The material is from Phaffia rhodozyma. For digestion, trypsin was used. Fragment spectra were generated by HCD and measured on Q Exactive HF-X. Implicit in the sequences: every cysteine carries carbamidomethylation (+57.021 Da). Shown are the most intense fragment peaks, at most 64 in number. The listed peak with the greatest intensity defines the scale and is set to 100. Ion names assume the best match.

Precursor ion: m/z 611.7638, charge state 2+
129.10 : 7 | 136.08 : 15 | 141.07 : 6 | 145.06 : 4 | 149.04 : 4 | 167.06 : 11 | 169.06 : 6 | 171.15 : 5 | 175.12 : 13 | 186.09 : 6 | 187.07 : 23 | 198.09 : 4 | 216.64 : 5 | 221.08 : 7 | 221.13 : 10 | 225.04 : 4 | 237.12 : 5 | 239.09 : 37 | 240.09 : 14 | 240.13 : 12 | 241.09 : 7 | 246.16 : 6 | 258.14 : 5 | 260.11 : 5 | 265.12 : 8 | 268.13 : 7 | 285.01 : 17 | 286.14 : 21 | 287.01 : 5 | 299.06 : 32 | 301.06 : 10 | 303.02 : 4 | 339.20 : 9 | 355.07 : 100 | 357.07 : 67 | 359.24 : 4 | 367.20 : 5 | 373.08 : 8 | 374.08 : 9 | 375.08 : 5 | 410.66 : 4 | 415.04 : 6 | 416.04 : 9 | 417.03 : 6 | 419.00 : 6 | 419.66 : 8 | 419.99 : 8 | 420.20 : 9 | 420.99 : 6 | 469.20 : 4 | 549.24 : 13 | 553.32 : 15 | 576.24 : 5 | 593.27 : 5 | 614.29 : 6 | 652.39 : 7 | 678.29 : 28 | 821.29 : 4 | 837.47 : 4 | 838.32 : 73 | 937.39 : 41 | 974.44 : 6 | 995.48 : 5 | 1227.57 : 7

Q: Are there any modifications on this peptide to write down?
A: No, none to report.

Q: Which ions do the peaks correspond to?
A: 175.12: y1 +R, 420.20: y3 +NM, 549.24: y4 +E, 678.29: y5 +E, 838.32: y6 +C, 419.66: y6(2+), 937.39: y7 +V, 469.20: y7(2+), 187.07: b2 +EG, 286.14: b3 +V, 821.29: y6-NH3, 410.66: y6-H2O(2+), 169.06: b2-H2O, 268.13: b3-H2O, 367.20: b4-H2O, 258.14: a3

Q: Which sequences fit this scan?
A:
1) EGVVCEENMR, 0.99

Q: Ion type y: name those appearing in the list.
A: y1, y3, y4, y5, y6 and y7.

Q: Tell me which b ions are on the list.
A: b2 and b3.

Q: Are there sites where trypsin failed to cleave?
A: None.